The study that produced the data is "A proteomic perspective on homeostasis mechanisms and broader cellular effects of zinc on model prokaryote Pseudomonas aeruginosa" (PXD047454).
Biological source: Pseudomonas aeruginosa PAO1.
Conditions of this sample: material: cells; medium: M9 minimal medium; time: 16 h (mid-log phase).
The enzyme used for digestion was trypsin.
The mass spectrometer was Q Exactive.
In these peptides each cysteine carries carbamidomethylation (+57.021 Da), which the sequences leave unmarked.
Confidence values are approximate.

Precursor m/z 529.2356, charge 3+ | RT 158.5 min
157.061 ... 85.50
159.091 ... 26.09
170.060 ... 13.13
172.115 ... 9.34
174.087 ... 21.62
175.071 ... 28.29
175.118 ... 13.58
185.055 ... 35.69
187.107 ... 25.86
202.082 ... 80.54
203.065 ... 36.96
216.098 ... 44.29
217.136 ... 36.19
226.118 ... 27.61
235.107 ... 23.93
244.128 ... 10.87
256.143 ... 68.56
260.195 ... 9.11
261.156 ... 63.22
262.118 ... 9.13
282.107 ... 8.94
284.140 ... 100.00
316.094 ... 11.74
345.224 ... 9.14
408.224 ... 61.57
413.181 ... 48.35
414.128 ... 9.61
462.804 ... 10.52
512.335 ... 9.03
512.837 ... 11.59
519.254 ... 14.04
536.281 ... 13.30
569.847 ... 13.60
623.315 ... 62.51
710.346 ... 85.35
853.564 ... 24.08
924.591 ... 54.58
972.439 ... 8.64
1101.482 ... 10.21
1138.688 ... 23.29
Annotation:
imm. W	159.09
a2	174.09
b2-NH3	185.06
b2	202.08
y2-NH3	244.13
y2	261.16
b3-NH3	282.11
y3	408.22
PWE internal	413.18
y4-NH3	519.25
y4	536.28
y5	623.32
y6	710.35
y8	972.44
y9	1101.48
Proposed peptide: SNPWEDFSSQFNK
Confidence in the match: 0.99
Could also be: nothing close
Molecular formula: C71H96N18O24 | Theoretical neutral mass: 1584.6845 Da | Explained intensity: 44% | From protein: Small ribosomal subunit protein bS1 (rpsA, Q9HZ71) | Residues: 351-363 | Precursor neutral mass: 1584.685 Da